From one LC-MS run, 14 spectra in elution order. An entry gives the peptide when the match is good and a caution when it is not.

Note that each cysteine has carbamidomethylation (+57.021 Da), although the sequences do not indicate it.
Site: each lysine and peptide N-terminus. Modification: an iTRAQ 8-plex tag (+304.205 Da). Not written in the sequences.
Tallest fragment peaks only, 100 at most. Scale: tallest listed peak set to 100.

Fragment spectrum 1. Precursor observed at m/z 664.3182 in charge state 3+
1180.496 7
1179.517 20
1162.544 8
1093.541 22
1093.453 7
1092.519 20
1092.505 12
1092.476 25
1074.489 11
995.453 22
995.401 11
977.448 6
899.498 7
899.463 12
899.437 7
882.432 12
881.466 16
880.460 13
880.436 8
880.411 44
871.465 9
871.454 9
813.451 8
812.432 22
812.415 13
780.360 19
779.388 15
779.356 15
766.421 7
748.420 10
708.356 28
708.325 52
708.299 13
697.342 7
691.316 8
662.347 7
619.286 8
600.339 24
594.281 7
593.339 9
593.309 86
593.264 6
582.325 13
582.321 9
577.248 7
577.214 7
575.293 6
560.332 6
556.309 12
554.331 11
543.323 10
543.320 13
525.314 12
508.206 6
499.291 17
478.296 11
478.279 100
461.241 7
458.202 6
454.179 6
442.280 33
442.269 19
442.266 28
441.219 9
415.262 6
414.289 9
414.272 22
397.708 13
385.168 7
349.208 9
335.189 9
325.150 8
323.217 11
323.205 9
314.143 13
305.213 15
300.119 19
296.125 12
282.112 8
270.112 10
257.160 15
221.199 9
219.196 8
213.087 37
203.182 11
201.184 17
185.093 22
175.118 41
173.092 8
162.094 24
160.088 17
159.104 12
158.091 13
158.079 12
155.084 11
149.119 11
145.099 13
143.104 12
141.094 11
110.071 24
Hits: not identified
Observed mass: 1989.933 Da

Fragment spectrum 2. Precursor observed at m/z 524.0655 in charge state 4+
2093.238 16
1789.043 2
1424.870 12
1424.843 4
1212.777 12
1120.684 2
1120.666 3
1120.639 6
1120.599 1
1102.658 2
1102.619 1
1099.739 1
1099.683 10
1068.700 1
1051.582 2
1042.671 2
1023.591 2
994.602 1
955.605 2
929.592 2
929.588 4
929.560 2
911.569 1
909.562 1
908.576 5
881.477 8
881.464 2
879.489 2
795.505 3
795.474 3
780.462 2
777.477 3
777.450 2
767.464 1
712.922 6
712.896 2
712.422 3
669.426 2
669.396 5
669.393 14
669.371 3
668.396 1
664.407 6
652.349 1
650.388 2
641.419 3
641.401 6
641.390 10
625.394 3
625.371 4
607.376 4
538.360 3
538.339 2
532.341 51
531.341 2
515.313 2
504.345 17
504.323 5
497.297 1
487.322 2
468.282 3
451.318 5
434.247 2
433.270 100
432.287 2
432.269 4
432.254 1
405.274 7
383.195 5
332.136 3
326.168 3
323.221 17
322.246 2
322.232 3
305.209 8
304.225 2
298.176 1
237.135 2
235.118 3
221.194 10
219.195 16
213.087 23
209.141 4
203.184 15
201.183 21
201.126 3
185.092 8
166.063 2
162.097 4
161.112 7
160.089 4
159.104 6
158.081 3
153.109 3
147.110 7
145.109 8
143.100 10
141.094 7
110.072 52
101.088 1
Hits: no peptide assigned
Observed mass: 2092.233 Da

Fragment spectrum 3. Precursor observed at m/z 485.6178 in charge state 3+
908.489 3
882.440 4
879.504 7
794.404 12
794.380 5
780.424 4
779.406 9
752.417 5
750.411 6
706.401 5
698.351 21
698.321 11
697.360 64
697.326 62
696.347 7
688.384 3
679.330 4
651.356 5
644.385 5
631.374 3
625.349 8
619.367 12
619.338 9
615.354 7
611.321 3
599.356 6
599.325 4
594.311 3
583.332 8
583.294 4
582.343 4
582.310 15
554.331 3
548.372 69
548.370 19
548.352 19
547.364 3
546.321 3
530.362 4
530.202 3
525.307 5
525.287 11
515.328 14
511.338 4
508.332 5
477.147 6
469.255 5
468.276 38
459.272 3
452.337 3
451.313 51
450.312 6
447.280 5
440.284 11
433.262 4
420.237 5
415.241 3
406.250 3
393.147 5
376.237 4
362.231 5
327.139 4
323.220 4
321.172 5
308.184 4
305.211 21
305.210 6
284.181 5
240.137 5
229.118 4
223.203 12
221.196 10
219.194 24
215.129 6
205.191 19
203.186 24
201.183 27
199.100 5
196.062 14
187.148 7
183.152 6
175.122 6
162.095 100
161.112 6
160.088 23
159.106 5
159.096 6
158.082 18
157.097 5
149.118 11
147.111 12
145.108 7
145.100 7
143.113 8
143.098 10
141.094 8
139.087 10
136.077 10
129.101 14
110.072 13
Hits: unassigned
Observed mass: 1453.832 Da

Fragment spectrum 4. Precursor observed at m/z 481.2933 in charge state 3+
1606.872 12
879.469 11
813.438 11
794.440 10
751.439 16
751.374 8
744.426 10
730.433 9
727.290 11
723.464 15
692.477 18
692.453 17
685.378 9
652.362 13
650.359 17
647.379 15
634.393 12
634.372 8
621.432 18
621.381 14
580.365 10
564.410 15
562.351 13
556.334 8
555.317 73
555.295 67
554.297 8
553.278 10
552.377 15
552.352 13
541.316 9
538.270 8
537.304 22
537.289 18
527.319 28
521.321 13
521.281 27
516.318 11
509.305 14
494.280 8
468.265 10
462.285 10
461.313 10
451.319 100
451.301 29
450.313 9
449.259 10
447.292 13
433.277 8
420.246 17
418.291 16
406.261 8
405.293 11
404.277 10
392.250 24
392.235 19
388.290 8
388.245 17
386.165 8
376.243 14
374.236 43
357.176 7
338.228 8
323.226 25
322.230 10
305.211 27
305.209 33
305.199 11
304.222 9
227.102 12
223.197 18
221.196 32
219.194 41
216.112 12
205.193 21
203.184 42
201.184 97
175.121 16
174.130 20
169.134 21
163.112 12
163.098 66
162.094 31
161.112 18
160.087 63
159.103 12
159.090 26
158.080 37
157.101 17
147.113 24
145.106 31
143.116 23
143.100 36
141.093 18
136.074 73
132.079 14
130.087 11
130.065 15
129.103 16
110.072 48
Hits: no peptide assigned
Observed mass: 1440.858 Da

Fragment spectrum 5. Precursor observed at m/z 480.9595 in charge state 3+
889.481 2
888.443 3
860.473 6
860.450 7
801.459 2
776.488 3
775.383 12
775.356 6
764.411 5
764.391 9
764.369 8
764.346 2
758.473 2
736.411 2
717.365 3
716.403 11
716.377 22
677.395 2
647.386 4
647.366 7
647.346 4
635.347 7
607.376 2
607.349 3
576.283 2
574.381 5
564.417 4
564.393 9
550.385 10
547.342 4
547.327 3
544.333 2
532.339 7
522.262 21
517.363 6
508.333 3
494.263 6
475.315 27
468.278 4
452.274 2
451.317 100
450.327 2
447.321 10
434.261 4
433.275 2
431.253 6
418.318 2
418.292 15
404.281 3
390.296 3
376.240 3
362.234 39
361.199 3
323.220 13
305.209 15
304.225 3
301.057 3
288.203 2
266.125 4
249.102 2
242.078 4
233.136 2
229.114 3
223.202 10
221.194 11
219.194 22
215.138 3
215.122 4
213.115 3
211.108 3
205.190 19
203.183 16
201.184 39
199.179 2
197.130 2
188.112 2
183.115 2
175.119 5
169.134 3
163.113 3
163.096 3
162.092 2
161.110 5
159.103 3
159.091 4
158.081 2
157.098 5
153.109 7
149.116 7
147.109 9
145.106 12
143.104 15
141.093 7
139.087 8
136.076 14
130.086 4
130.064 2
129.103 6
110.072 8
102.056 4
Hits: {"GCLELIK": "medium"}
Observed mass: 1439.857 Da
Assignments:
mz,ion
451.317,y1 +K
362.234,b1 +G
522.262,b2 +C
635.347,b3 +L
764.391,b4 +E
494.263,a2
607.349,a3
102.056,immonium E
305.209,whole tag

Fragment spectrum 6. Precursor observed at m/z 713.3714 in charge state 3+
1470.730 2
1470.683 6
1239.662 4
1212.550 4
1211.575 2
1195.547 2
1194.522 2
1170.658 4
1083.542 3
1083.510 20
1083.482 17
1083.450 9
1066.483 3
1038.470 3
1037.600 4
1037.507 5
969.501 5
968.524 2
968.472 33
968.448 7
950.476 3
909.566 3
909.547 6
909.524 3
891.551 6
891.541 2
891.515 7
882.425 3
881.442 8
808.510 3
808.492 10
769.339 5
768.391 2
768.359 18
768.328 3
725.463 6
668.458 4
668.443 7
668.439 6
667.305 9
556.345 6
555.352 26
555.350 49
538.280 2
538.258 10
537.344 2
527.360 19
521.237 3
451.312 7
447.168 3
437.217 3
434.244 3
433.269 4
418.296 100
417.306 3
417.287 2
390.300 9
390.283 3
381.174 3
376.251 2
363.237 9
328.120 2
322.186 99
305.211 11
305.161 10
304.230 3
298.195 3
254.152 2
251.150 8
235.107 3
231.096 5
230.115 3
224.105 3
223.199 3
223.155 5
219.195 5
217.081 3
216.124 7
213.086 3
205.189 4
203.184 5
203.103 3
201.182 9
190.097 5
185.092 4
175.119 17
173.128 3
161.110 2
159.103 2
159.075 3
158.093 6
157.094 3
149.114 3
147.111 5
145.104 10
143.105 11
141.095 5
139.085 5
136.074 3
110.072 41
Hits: none found
Observed mass: 2137.092 Da

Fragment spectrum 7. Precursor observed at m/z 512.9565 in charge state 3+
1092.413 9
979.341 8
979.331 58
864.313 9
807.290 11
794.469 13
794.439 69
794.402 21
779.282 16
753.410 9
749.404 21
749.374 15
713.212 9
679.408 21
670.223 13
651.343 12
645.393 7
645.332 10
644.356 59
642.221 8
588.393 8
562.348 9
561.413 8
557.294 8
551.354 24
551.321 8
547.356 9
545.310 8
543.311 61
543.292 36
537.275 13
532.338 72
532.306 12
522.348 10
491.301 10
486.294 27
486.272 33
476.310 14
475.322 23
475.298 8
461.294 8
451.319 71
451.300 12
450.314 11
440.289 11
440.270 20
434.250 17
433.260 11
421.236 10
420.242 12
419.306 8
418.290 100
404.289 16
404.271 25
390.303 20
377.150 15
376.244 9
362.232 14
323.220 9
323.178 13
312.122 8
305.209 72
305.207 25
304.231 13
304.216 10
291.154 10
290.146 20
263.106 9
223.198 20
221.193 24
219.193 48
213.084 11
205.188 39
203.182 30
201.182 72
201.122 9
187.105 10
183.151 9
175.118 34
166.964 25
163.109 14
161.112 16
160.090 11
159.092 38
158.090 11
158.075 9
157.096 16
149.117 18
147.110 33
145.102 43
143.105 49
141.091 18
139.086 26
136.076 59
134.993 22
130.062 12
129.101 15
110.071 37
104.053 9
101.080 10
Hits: {"VFQDYEK": "very low", "INSAHGSDK": "very low"}
Observed mass: 1535.848 Da
Assignments (first sequence):
mz,ion
451.319,y1 +K
551.354,b2 +VF
679.408,b3 +Q
794.439,b4 +D
562.348,y2-H2O
136.076,immonium Y

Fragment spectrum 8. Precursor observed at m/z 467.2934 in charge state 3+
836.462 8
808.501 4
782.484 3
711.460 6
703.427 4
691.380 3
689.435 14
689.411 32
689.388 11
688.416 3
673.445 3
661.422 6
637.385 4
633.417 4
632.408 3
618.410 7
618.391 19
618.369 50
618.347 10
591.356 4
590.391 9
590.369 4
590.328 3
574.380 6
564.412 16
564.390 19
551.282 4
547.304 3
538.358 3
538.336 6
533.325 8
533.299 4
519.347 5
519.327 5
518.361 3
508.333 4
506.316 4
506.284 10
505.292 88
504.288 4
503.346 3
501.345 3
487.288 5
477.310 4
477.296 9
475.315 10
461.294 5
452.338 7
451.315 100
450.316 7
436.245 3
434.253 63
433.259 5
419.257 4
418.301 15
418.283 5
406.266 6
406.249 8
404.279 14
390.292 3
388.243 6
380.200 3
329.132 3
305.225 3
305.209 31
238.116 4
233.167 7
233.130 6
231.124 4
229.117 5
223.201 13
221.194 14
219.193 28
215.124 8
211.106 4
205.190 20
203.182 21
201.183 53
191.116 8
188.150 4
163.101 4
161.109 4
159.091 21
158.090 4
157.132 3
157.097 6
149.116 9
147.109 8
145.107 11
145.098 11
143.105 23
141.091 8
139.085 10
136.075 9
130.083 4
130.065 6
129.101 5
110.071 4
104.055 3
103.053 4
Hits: {"EALAFLK": "fairly high"}
Formula: C52[13C]14H110N14[15N]2O16
Intensity explained: 39%
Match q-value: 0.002
Observed mass: 1398.858 Da
Assignments:
mz,ion
451.315,y1 +K
564.412,y2 +L
711.460,y3 +F
434.253,b1 +E
505.292,b2 +A
618.369,b3 +L
689.411,b4 +A
836.462,b5 +F
487.288,b2-H2O
406.266,a1
477.296,a2
590.391,a3
461.294,parent-H2O 3+
305.209,whole tag

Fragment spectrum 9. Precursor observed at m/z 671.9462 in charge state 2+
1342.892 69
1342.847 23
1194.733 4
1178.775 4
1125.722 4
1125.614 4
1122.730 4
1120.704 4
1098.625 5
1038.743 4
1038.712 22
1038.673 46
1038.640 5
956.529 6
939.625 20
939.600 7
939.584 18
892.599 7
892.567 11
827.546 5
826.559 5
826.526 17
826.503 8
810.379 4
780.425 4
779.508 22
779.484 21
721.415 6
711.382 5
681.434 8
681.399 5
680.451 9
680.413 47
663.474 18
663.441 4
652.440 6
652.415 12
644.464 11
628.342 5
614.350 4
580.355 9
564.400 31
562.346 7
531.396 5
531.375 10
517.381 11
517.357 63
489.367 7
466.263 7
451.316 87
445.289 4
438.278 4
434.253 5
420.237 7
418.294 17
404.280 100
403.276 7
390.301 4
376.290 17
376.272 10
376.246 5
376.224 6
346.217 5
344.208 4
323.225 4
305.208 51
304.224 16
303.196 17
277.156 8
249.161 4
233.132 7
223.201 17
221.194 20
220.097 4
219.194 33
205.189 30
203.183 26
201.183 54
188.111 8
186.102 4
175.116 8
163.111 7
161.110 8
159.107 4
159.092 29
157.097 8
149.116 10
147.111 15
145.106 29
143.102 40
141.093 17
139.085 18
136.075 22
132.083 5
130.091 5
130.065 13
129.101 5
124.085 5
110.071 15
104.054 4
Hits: none found
Observed mass: 1341.878 Da

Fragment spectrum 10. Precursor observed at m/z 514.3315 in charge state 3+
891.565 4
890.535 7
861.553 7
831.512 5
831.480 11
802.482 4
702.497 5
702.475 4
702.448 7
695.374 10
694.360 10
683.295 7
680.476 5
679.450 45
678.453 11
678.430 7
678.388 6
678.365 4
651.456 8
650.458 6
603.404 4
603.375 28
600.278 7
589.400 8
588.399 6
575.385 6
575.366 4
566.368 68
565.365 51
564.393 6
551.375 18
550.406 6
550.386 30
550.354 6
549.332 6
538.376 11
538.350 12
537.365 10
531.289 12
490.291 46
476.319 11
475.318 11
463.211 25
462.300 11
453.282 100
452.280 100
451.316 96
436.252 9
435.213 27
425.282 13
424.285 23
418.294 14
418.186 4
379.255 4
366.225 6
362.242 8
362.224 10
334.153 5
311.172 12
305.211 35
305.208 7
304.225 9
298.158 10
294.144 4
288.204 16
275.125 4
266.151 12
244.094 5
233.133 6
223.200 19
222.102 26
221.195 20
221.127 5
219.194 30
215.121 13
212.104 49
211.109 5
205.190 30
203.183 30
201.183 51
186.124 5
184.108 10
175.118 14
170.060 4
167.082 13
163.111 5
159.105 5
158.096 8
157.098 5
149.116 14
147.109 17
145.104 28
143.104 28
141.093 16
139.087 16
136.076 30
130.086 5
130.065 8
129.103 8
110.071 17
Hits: unknown
Observed mass: 1539.973 Da

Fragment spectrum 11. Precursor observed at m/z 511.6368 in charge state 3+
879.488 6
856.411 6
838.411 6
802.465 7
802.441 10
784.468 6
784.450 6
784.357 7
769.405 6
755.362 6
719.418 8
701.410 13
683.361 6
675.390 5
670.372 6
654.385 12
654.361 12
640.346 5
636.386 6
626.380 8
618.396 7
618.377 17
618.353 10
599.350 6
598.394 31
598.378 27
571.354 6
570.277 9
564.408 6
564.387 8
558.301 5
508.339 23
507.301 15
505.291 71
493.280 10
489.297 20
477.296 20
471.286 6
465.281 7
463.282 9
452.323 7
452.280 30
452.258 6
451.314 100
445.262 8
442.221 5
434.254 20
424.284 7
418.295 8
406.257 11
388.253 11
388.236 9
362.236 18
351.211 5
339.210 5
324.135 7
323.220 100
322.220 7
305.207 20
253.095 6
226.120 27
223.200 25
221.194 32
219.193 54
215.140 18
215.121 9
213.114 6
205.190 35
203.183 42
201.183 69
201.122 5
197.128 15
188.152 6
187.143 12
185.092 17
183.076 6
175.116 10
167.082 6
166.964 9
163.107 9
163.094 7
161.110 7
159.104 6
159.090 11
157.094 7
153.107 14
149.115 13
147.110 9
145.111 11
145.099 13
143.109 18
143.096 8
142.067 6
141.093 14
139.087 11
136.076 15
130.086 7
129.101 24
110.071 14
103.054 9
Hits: {"GMFDTLLK": "fairly high"}
Formula: C56[13C]14H117N15[15N]2O18S
Intensity explained: 11%
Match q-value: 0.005
Observed mass: 1531.889 Da
Assignments:
mz,ion
451.314,y1 +K
564.408,y2 +L
362.236,b1 +G
493.280,b2 +M
640.346,b3 +F
755.362,b4 +D
856.411,b5 +T
838.411,b5-H2O
465.281,a2

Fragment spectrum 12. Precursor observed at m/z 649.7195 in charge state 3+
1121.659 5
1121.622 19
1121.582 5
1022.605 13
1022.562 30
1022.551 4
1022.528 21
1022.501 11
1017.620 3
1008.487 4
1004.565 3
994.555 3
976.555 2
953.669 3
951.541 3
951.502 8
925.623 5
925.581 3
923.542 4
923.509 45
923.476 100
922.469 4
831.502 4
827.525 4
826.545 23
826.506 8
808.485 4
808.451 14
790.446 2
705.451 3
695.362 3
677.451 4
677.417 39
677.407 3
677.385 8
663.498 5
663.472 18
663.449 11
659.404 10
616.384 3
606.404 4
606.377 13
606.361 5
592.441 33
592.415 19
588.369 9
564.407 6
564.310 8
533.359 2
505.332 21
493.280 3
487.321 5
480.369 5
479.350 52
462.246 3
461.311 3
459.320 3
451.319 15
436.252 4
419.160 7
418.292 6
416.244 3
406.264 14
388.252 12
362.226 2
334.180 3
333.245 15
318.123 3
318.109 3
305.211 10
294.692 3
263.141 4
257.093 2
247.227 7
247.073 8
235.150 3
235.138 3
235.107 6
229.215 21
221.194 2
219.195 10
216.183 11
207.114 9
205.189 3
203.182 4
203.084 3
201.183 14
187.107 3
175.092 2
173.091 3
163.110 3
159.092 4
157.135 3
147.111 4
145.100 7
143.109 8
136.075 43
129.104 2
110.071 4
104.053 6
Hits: unassigned
Observed mass: 1946.137 Da

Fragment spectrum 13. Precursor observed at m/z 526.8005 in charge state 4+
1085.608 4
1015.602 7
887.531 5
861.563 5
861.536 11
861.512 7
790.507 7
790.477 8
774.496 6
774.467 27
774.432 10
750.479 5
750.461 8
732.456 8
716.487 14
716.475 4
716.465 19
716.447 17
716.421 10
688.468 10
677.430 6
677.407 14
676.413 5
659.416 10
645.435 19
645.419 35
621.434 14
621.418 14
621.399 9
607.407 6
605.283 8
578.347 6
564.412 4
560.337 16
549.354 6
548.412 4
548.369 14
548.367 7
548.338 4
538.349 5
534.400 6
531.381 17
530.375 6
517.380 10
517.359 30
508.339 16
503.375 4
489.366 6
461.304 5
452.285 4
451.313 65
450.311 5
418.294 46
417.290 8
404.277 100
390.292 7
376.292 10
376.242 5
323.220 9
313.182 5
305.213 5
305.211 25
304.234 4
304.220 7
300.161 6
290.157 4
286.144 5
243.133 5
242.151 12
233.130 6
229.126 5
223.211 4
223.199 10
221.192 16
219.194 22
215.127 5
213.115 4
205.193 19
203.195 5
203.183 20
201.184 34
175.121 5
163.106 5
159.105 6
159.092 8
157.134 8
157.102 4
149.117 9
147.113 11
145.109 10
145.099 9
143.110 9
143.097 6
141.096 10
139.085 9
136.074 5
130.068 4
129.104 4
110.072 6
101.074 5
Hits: unidentified
Observed mass: 2103.173 Da

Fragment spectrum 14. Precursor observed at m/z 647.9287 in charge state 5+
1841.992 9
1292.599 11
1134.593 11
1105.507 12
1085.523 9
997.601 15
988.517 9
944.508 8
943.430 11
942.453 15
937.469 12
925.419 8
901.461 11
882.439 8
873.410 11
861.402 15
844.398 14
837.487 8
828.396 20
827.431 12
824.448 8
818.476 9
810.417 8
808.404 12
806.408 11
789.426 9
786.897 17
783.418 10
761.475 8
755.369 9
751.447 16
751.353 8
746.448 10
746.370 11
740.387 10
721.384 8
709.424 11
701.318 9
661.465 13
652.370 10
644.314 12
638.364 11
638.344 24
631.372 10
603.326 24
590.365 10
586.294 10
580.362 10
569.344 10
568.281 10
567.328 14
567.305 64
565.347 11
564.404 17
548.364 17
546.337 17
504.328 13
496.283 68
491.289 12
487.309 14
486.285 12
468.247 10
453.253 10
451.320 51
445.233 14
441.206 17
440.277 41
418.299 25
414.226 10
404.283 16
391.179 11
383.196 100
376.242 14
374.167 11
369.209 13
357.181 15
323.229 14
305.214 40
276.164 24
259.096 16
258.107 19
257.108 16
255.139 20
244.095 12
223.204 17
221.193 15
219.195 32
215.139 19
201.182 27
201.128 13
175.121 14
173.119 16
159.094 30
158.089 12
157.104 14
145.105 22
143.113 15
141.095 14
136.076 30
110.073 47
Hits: no confident match
Observed mass: 3234.607 Da

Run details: The origin of the sample is Felis catus. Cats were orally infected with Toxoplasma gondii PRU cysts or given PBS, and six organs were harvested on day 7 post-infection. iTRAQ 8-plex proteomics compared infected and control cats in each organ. Experimental condition: time: 7 days post-infection. Protease for the digest: trypsin. The measurements were made on TripleTOF 5600.